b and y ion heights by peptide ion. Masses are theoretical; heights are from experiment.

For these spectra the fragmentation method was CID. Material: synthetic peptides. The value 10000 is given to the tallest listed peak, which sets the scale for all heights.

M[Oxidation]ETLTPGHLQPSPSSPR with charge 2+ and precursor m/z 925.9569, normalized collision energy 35
272.172 <68> y_2
277.085 <139> b_2
359.204 <97> y_3
378.133 <362> b_3
428.220 <61> y_8(2+)
442.203 <43> b_8(2+)
446.236 <99> y_4
484.762 <50> y_9(2+)
491.217 <74> b_4
498.745 <38> b_9(2+)
543.289 <718> y_5
553.291 <139> y_10(2+)
581.802 <38> y_11(2+)
592.265 <501> b_5
611.300 <12> b_11(2+)
630.321 <1577> y_6
630.328 <1577> y_12(2+)
654.816 <31> b_12(2+)
680.852 <583> y_13(2+)
689.317 <94> b_6
727.373 <5352> y_7
737.394 <187> y_14(2+)
746.339 <150> b_7
787.918 <1265> y_15(2+)
790.375 <54> b_15(2+)
852.439 <51> y_16(2+)
855.432 <1920> y_8
883.398 <567> b_8
968.516 <1284> y_9
996.482 <757> b_9
1105.575 <670> y_10
1124.541 <2925> b_10
1162.596 <612> y_11
1221.593 <71> b_11
1259.649 <10000> y_12
1308.625 <469> b_12
1360.697 <1554> y_13
1473.781 <284> y_14
1492.710 <138> b_14
1574.828 <114> y_15
1579.742 <170> b_15
1676.795 <23> b_16
1703.871 <14> y_16

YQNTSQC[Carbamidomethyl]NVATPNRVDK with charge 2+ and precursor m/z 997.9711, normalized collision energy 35
292.129 <256> b_2
361.208 <166> y_3
406.172 <241> b_3
500.283 <64> y_9(2+)
507.220 <261> b_4
517.309 <275> y_4
557.304 <60> y_10(2+)
594.252 <190> b_5
631.352 <253> y_5
637.320 <83> y_11(2+)
701.349 <763> y_12(2+)
722.310 <267> b_6
728.405 <10000> y_6
744.865 <387> y_13(2+)
795.389 <1400> y_14(2+)
817.871 <183> b_14(2+)
829.453 <4756> y_7
852.410 <4417> y_15(2+)
867.405 <275> b_15(2+)
882.341 <942> b_7
900.490 <4602> y_8
916.439 <1572> y_16(2+)
924.918 <2605> b_16(2+)
999.558 <69> y_9
1095.452 <1188> b_9
1113.601 <1209> y_10
1166.490 <1100> b_10
1267.537 <1719> b_11
1273.632 <2094> y_11
1364.590 <19> b_12
1401.690 <807> y_12
1478.633 <100> b_13
1488.722 <1245> y_13
1589.770 <522> y_14
1634.734 <339> b_14
1703.813 <635> y_15
1733.802 <428> b_15
1831.872 <37> y_16
1848.829 <258> b_16

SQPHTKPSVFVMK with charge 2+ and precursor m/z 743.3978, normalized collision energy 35
216.098 <42> b_2
278.153 <168> y_2
377.222 <36> y_3
388.706 <17> b_7(2+)
404.225 <124> y_7(2+)
432.222 <53> b_8(2+)
450.210 <262> b_4
468.273 <58> y_8(2+)
524.290 <295> y_4
551.257 <514> b_5
555.291 <93> b_10(2+)
587.326 <569> y_10(2+)
604.825 <361> b_11(2+)
623.359 <175> y_5
635.852 <10000> y_11(2+)
670.345 <597> b_12(2+)
679.352 <1183> b_6
776.405 <23> b_7
807.443 <1875> y_7
863.437 <17> b_8
935.538 <981> y_8
962.505 <170> b_9
1036.586 <1630> y_9
1109.574 <261> b_10
1173.645 <194> y_10
1208.642 <902> b_11
1270.698 <929> y_11
1339.683 <383> b_12

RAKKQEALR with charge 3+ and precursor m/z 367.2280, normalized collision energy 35
144.605 <45> y_2(2+)
175.119 <2556> y_1
178.624 <70> b_3(2+)
180.124 <39> y_3(2+)
228.146 <582> b_2
242.671 <3848> b_4(2+)
288.203 <2340> y_2
306.701 <2249> b_5(2+)
308.674 <315> y_5(2+)
356.240 <4136> b_3
359.240 <10000> y_3
371.222 <135> b_6(2+)
372.722 <89> y_6(2+)
406.741 <1190> b_7(2+)
463.283 <1478> b_8(2+)
472.288 <1385> y_8(2+)
484.335 <1890> b_4
488.283 <3508> y_4
612.394 <41> b_5
616.341 <1810> y_5
741.437 <53> b_6
744.436 <112> y_6
812.474 <44> b_7

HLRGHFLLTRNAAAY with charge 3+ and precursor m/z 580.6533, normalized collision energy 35
182.081 <525> y_1
204.129 <8> b_3(2+)
251.150 <31> b_2
253.118 <419> y_2
301.169 <135> b_5(2+)
324.155 <48> y_3
333.172 <1> y_6(2+)
374.704 <734> b_6(2+)
383.696 <6> y_7(2+)
395.193 <12> y_4
407.251 <13> b_3
431.246 <1235> b_7(2+)
440.238 <29> y_8(2+)
464.273 <24> b_4
487.788 <1183> b_8(2+)
496.780 <2612> y_9(2+)
538.312 <69> b_9(2+)
570.314 <55> y_10(2+)
601.332 <320> b_5
616.362 <225> b_10(2+)
638.844 <21> y_11(2+)
665.337 <276> y_6
667.354 <33> y_12(2+)
708.902 <519> b_12(2+)
744.421 <5620> b_13(2+)
745.405 <1698> y_13(2+)
748.400 <118> b_6
766.384 <1547> y_7
779.939 <10000> b_14(2+)
801.947 <353> y_14(2+)
861.484 <51> b_7
879.468 <757> y_8
974.568 <18> b_8
992.552 <308> y_9
1139.621 <52> y_10
1333.701 <2> y_12

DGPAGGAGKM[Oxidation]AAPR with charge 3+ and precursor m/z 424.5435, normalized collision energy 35
136.589 <10> y_2(2+)
172.108 <18> y_3(2+)
173.056 <333> b_2
175.119 <69> y_1
207.627 <52> y_4(2+)
270.108 <647> b_3
272.172 <1291> y_2
281.144 <1881> y_5(2+)
341.146 <1315> b_4
343.209 <1558> y_3
345.192 <174> y_6(2+)
356.175 <398> b_9(2+)
373.703 <1247> y_7(2+)
398.167 <671> b_5
409.221 <846> y_8(2+)
414.246 <1680> y_4
429.692 <165> b_10(2+)
455.188 <105> b_6
466.243 <10000> y_10(2+)
500.729 <509> b_12(2+)
501.761 <3309> y_11(2+)
526.226 <208> b_7
549.256 <16> b_13(2+)
550.287 <2415> y_12(2+)
561.281 <1199> y_5
578.798 <138> y_13(2+)
689.376 <2> y_6
711.342 <655> b_9
746.398 <9> y_7
858.377 <7> b_10
929.415 <6> b_11
931.478 <3> y_10
1000.452 <1> b_12
1002.515 <1> y_11

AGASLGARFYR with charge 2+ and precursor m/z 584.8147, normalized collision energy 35
175.119 <2639> y_1
200.103 <990> b_3
287.135 <1940> b_4
338.182 <2478> y_2
356.698 <619> y_5(2+)
385.209 <1326> y_6(2+)
400.219 <875> b_5
416.227 <184> b_9(2+)
441.751 <3113> y_7(2+)
457.241 <250> b_6
485.251 <10000> y_3
485.267 <10000> y_8(2+)
520.785 <2869> y_9(2+)
528.278 <640> b_7
549.296 <2362> y_10(2+)
641.352 <611> y_4
684.379 <3765> b_8
712.389 <455> y_5
769.410 <2590> y_6
831.447 <2522> b_9
882.494 <519> y_7
969.526 <435> y_8
994.510 <9917> b_10
1040.564 <105> y_9
1097.585 <19> y_10

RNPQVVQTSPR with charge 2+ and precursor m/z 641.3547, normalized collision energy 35
271.151 <1257> b_2
272.172 <866> y_2
298.169 <124> b_5(2+)
344.193 <30> y_6(2+)
347.703 <105> b_6(2+)
359.204 <475> y_3
368.204 <50> b_3
411.733 <117> b_7(2+)
457.756 <14> y_8(2+)
460.251 <574> y_4
462.257 <181> b_8(2+)
496.263 <734> b_4
505.773 <47> b_9(2+)
554.299 <213> b_10(2+)
563.304 <150> y_10(2+)
588.310 <782> y_5
595.331 <2145> b_5
687.378 <1281> y_6
694.399 <1958> b_6
786.447 <1181> y_7
822.458 <1730> b_7
914.505 <275> y_8
923.506 <1059> b_8
1010.538 <2854> b_9
1011.558 <10000> y_9
1107.591 <479> b_10
1125.601 <4551> y_10

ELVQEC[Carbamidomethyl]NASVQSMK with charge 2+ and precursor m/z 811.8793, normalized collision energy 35
243.134 <186> b_2
278.153 <281> y_2
342.202 <670> b_3
365.185 <1577> y_3
470.261 <1096> b_4
493.244 <2607> y_4
577.252 <503> y_10(2+)
592.312 <2047> y_5
599.304 <962> b_5
641.282 <4785> y_11(2+)
679.344 <4170> y_6
690.816 <2510> y_12(2+)
747.358 <10000> y_13(2+)
750.381 <3198> y_7
759.334 <1059> b_6
864.424 <1003> y_8
873.377 <124> b_7
944.414 <1117> b_8
1024.455 <3611> y_9
1031.446 <812> b_9
1130.515 <624> b_10
1153.498 <2219> y_10
1258.573 <1141> b_11
1281.556 <1493> y_11
1345.605 <367> b_12
1476.646 <499> b_13
1493.709 <156> y_13

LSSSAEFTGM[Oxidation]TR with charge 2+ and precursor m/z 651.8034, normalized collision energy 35
201.123 <476> b_2
276.167 <607> y_2
288.155 <312> b_3
364.673 <217> y_6(2+)
375.187 <721> b_4
423.202 <524> y_3
429.195 <277> y_7(2+)
446.225 <1350> b_5
464.713 <389> y_8(2+)
480.223 <3687> y_4
508.229 <511> y_9(2+)
551.745 <6992> y_10(2+)
575.267 <1543> b_6
581.271 <5879> y_5
595.261 <2096> y_11(2+)
722.336 <978> b_7
728.340 <9136> y_6
823.383 <645> b_8
857.382 <10000> y_7
880.405 <176> b_9
928.419 <3779> y_8
1015.451 <1816> y_9
1027.440 <475> b_10
1102.483 <1565> y_10
1128.488 <372> b_11
1189.515 <227> y_11

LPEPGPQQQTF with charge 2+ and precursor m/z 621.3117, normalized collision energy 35
211.144 <452> b_2
267.134 <4535> y_2
340.187 <7497> b_3
395.193 <1390> y_3
437.239 <197> b_4
494.261 <1310> b_5
523.251 <1181> y_4
591.314 <636> b_6
651.310 <75> y_5
719.372 <2623> b_7
748.362 <930> y_6
805.384 <197> y_7
847.431 <2757> b_8
902.437 <10000> y_8
975.489 <9042> b_9
1031.479 <22> y_9
1076.537 <5074> b_10

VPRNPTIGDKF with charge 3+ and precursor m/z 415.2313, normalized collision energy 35
166.086 <526> y_1
177.118 <7> b_3(2+)
197.128 <149> b_2
205.108 <2> y_3(2+)
233.618 <48> y_4(2+)
234.140 <67> b_4(2+)
290.160 <1560> y_5(2+)
294.181 <461> y_2
333.190 <10000> b_6(2+)
340.684 <654> y_6(2+)
353.230 <88> b_3
389.211 <426> y_7(2+)
389.732 <3403> b_7(2+)
409.208 <143> y_3
418.243 <35> b_8(2+)
466.230 <8154> y_4
467.272 <3203> b_4
475.756 <274> b_9(2+)
524.283 <1108> y_9(2+)
539.804 <2299> b_10(2+)
564.325 <1217> b_5
572.809 <8135> y_10(2+)
579.314 <8936> y_5
665.373 <1292> b_6
680.361 <402> y_6
777.414 <22> y_7
778.457 <61> b_7
835.478 <22> b_8
891.457 <2> y_8
950.505 <59> b_9

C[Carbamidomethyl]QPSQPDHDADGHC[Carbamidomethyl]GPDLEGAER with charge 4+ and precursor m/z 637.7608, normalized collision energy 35
175.119 <4> y_1
188.103 <4> y_3(2+)
281.135 <16> y_5(2+)
289.096 <2014> b_2
304.162 <75> y_2
337.677 <57> y_6(2+)
375.199 <64> y_3
386.149 <88> b_3
395.190 <33> y_7(2+)
414.184 <52> y_11(3+)
432.220 <760> y_4
433.191 <297> y_12(3+)
443.717 <215> y_8(2+)
471.533 <83> y_13(3+)
472.228 <128> y_9(2+)
473.181 <277> b_4
475.693 <138> b_8(2+)
482.521 <168> b_13(3+)
495.213 <71> y_14(3+)
533.206 <102> b_9(2+)
533.555 <144> y_15(3+)
535.865 <444> b_14(3+)
552.243 <1498> y_10(2+)
554.872 <464> b_15(3+)
561.263 <693> y_5
568.725 <90> b_10(2+)
579.241 <1210> y_16(3+)
587.223 <139> b_16(3+)
601.240 <255> b_5
617.583 <723> y_17(3+)
626.238 <1113> b_11(2+)
649.283 <1683> y_12(2+)
663.260 <233> b_18(3+)
674.347 <682> y_6
698.293 <61> b_6
706.797 <504> y_13(2+)
721.631 <834> y_20(3+)
723.279 <610> b_13(2+)
725.281 <371> b_20(3+)
742.315 <1043> y_14(2+)
748.961 <1925> b_21(3+)
753.982 <10000> y_21(3+)
789.374 <144> y_7
799.829 <256> y_15(2+)
803.294 <91> b_14(2+)
813.320 <171> b_7
831.805 <97> b_15(2+)
868.358 <561> y_16(2+)
880.331 <54> b_16(2+)
886.427 <526> y_8
937.844 <108> b_17(2+)
943.448 <893> y_9
950.378 <7> b_8
974.398 <1284> y_18(2+)
994.387 <30> b_18(2+)
1038.427 <36> y_19(2+)
1058.908 <14> b_19(2+)
1065.405 <10> b_9
1081.943 <49> y_20(2+)
1087.419 <81> b_20(2+)
1103.479 <289> y_10
1130.470 <52> y_21(2+)
1251.469 <11> b_11
1297.559 <25> y_12
1308.491 <3> b_12
1412.586 <9> y_13
1483.623 <12> y_14